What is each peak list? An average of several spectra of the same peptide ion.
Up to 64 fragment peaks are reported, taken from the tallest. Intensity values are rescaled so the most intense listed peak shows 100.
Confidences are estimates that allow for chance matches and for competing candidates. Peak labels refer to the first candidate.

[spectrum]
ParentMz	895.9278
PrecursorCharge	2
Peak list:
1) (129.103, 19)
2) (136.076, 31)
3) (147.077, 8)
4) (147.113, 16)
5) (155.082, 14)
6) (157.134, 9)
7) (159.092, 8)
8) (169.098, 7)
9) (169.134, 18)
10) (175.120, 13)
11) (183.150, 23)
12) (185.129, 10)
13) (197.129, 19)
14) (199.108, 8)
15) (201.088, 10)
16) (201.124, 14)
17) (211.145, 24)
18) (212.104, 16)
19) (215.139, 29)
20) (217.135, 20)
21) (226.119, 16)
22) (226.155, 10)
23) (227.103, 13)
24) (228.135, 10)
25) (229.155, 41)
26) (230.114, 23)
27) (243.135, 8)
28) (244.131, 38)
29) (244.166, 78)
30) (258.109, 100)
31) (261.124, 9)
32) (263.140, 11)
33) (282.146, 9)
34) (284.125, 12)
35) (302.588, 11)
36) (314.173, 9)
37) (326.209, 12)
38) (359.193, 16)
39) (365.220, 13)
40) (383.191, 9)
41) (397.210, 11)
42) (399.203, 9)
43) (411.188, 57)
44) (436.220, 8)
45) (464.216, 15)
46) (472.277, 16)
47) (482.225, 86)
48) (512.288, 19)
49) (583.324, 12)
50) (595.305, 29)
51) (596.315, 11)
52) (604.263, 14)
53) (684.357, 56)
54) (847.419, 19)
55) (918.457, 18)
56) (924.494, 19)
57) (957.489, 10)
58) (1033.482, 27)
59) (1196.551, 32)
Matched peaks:
ion	m/z
int. GEA	258.109
b5	482.225
y2	244.166
b4	411.188
y6	684.357
y10	1196.551
imm Y	136.076
b6	595.305
y9	1033.482
y7	847.419
a2	197.129
y1-H2O	129.103
y8	918.457
y1	147.113
y4	472.277
y3	359.193
b5-H2O	464.216
b6 isotope	596.315
int. AL	185.129
int. EA	201.088
y2-H2O	226.155
int. YP	261.124
int. EAL	314.173
int. AL-CO	157.134
b3	282.146
a4	383.191
Top hit: E[Glu->pyro-Glu]IGEALYDAYPDLDPK
Assignment confidence: 99%
Mods: cyclisation to pyroglutamate on E1; Theoretical neutral mass: 1789.8410 Da; Cleavages seen: 12 of 15

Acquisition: Sampled organism(s): Escherichia coli. Tandem mass spectra were obtained by HCD.